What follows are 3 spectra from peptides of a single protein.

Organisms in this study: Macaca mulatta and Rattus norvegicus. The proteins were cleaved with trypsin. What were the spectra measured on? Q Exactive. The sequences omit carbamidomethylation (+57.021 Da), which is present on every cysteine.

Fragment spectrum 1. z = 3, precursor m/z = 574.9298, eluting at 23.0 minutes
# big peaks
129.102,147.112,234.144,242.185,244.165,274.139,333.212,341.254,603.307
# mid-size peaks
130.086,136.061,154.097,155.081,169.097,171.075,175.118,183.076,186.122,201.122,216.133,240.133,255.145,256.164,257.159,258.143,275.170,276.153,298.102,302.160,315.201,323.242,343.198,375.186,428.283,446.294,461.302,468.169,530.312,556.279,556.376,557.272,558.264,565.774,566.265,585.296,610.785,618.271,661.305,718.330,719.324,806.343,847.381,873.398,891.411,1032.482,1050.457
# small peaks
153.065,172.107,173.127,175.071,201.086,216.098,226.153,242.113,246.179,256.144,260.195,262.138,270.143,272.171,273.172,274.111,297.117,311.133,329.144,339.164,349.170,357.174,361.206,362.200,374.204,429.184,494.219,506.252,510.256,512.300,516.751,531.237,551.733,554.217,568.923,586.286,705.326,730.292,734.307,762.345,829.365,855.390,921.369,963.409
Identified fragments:
129.102 → y1-H2O
130.086 → y1-NH3
147.112 → y1
172.107 → a2
183.076 → b2-NH3
242.113 → internal PGS
257.159 → y2-H2O
258.143 → y2-NH3
275.170 → y2
297.117 → b3-H2O
298.102 → b3-NH3
302.160 → y6++
329.144 → internal PGSS
362.200 → y3
374.204 → internal STGK
494.219 → b10-H2O++
506.252 → y5
516.751 → y10++
551.733 → b11-H2O++
558.264 → y11-H2O++
568.923 → p-H2O+++
585.296 → y6-H2O
586.286 → y6-NH3
603.307 → y6
610.785 → y12++
661.305 → y13++
718.330 → y7
730.292 → b8-H2O
762.345 → y15++
829.365 → y8-H2O
847.381 → y8
1032.482 → y10
Top hit: QADSTSTGKEDPGSSQK
Assignment confidence: 99%

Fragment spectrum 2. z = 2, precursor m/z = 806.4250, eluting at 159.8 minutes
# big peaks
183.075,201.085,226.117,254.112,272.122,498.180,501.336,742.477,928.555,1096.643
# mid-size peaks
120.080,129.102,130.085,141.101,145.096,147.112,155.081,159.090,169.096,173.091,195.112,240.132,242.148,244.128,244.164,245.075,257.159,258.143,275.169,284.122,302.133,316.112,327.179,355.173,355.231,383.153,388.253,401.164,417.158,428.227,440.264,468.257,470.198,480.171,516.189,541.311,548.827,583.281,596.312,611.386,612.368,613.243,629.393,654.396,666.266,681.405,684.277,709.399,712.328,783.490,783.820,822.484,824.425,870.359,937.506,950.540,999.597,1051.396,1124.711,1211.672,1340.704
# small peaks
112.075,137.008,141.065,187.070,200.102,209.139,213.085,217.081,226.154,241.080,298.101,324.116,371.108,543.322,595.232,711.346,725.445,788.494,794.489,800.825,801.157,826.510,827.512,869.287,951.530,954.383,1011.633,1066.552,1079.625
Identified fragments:
129.102 → y1-H2O
130.085 → y1-NH3
141.101 → internal PA-CO
147.112 → y1
159.090 → imm W
169.096 → internal PA
173.091 → a2
183.075 → b2-H2O
201.085 → b2
213.085 → internal DP
217.081 → internal ED-CO
242.148 → internal LQ
244.128 → a3
245.075 → internal ED
254.112 → b3-H2O
257.159 → y2-H2O
258.143 → y2-NH3
272.122 → b3
275.169 → y2
284.122 → internal DPA
298.101 → internal AED-H2O
302.133 → internal TAE
316.112 → internal AED
355.173 → internal PAW
355.231 → internal LQL
383.153 → b4-H2O
388.253 → y3
401.164 → b4
417.158 → internal TAED
428.227 → internal WLQ
468.257 → internal PAWL
470.198 → internal DPAW
498.180 → b5-H2O
501.336 → y4
516.189 → b5
541.311 → internal WLQL
548.827 → y9++
595.232 → b6-H2O
596.312 → internal PAWLQ
612.368 → y5-NH3
613.243 → b6
629.393 → y5
666.266 → b7-H2O
684.277 → b7
709.399 → internal PAWLQL
725.445 → y6-NH3
742.477 → y6
870.359 → b8
928.555 → y7
999.597 → y8
1079.625 → y9-NH3
1096.643 → y9
1211.672 → y10
1340.704 → y11
Top hit: [Acetyl]-GTAEDPAWLQLLQK
Assignment confidence: 99%

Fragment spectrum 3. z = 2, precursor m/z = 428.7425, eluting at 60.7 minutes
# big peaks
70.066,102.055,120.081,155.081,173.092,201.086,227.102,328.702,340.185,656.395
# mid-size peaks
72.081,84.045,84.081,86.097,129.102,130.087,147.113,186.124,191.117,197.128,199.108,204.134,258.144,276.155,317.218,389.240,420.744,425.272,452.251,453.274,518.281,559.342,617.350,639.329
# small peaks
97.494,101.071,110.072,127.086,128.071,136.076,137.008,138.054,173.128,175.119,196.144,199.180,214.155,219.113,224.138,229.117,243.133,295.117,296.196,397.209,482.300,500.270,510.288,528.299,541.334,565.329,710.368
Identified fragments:
70.066 → imm P
84.045 → imm E-H2O
84.081 → imm K-NH3
86.097 → imm L/I
102.055 → imm E
129.102 → y1-H2O
130.087 → y1-NH3
147.113 → y1
173.092 → a2
186.124 → y2-H2O
199.108 → internal EP-CO
201.086 → b2
204.134 → y2
227.102 → internal EP
243.133 → internal EI
317.218 → y3
328.702 → y6++
340.185 → internal PEI
510.288 → internal PEILG
541.334 → y5-H2O
559.342 → y5
656.395 → y6
710.368 → b7
Top hit: AEPEILGK
Assignment confidence: 95%

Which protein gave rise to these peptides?
G protein-regulated inducer of neurite outgrowth 1 (GPRIN1, H9FPJ5, Macaca mulatta).

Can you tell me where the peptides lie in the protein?
GTAEDPAWLQLLQK (2-15), QADSTSTGKEDPGSSQK (160-176), AEPEILGK (185-192).

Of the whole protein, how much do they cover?
They account for 39 of the protein's 1013 residues (4%).